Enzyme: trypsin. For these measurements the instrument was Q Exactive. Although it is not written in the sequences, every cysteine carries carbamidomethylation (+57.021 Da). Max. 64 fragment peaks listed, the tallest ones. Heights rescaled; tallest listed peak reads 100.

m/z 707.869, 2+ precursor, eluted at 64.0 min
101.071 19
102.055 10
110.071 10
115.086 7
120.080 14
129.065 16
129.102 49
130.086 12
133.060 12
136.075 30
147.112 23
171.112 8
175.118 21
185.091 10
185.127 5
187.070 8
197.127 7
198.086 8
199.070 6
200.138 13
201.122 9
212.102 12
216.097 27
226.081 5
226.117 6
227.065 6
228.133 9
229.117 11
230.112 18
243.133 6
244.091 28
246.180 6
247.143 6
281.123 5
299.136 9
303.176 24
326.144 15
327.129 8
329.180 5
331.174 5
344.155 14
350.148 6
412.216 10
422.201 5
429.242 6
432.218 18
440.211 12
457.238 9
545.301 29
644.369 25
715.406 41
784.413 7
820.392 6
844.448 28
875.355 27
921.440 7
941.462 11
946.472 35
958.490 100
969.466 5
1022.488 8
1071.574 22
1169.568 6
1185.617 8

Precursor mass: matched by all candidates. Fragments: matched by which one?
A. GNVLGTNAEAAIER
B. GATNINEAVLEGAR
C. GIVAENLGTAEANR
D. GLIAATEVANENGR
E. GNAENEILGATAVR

Which one? B, GATNINEAVLEGAR. The number of matched b and y ions is 1 for A, 15 for B, 2 for C, 2 for D and 2 for E.

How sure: confident, 99%
Assignments: 958.490 [y9+], 715.406 [y7+], 545.301 [y5+], 844.448 [y8+], 244.091 [int(NE)], 216.097 [int(TN)], 644.369 [y6+], 303.176 [y3+], 1071.574 [y10+], 175.118 [y1+], 101.071 [a2+], 230.112 [b3+], 432.218 [y4+], 129.065 [b2+], 326.144 [b4-H2O+], 344.155 [b4+], 200.138 [int(NI-CO)], 212.102 [b3-H2O+], 440.211 [b5-NH3+], 941.462 [y9-NH3+], 102.055 [immonium E], 457.238 [b5+], 228.133 [int(NI)], 1185.617 [y11+], 327.129 [b4-NH3+], 187.070 [int(EG)], 198.086 [int(TN-H2O)], 171.112 [int(AV)], 1169.568 [b12+], 429.242 [a5+], 243.133 [int(LE)], 226.081 [int(NE-H2O)], 329.180 [int(TNI)]